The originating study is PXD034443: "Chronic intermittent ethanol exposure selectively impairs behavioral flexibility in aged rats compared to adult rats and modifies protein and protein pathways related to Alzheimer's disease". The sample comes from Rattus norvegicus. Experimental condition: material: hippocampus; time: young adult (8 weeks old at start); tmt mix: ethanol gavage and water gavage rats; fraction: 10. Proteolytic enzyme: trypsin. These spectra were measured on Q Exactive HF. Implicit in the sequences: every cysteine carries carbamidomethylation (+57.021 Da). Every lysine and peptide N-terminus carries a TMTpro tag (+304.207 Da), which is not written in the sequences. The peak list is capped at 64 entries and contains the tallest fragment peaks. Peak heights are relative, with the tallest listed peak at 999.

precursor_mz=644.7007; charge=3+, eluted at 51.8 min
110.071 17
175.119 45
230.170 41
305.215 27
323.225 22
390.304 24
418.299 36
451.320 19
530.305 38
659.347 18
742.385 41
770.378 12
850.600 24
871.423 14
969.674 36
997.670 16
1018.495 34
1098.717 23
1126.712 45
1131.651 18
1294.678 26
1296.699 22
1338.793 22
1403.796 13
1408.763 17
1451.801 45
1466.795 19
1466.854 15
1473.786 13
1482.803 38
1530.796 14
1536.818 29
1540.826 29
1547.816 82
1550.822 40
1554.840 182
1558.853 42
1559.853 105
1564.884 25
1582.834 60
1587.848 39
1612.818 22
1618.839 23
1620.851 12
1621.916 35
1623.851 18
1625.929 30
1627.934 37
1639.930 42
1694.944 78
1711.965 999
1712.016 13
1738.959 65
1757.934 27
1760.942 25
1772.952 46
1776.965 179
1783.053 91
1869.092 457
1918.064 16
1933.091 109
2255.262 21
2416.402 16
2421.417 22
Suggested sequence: IKFEM(+15.99)EQNLR (probable)
Chemical formula: C73[13C]14H144N18[15N]4O24S
Mass error: +0.4 ppm
Intensity explained: 12%
Bond coverage: 7 of 9
Assigned peaks:
y1: 175.12
cleaved tag: 305.22
a1: 390.30
b1: 418.30
y4: 530.31
y5: 659.35
y6-64: 742.39
b2: 850.60
y7-64: 871.42
a3: 969.67
b3: 997.67
y8-64: 1018.50
a4: 1098.72
b4: 1126.71
b6-64: 1338.79
b7-64: 1466.85